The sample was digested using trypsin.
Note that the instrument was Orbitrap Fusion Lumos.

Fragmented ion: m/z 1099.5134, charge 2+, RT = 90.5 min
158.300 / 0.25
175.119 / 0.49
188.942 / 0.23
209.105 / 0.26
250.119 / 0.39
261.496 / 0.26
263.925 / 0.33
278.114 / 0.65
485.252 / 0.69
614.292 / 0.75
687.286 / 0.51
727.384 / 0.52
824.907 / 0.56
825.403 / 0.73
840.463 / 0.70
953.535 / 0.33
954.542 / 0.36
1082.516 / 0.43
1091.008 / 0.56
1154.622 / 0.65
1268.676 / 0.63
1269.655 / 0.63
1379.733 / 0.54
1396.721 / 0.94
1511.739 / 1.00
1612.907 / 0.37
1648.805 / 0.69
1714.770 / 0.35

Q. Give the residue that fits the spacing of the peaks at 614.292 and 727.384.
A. The peaks are 113.092 apart, matching leucine or isoleucine (L/I) with residue mass 113.084.

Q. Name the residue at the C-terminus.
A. R, arginine.

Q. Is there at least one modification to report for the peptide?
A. No, none.

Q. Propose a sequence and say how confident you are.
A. NYNSAHDQNSNLLIEYFR 99%

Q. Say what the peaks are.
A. 175.119: y1; 209.105: internal AH; 250.119: a2; 278.114: b2; 485.252: y3; 614.292: y4; 687.286: b6; 727.384: y5; 824.907: y13^2; 825.403: y13^2 isotope; 840.463: y6; 953.535: y7; 954.542: y7 isotope; 1091.008: precursor-NH3^2; 1154.622: y9; 1268.676: y10; 1396.721: y11; 1511.739: y12; 1648.805: y13

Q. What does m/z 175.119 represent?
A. The identity of the m/z 175.119 peak is y1: the last residue (R), charge 1+.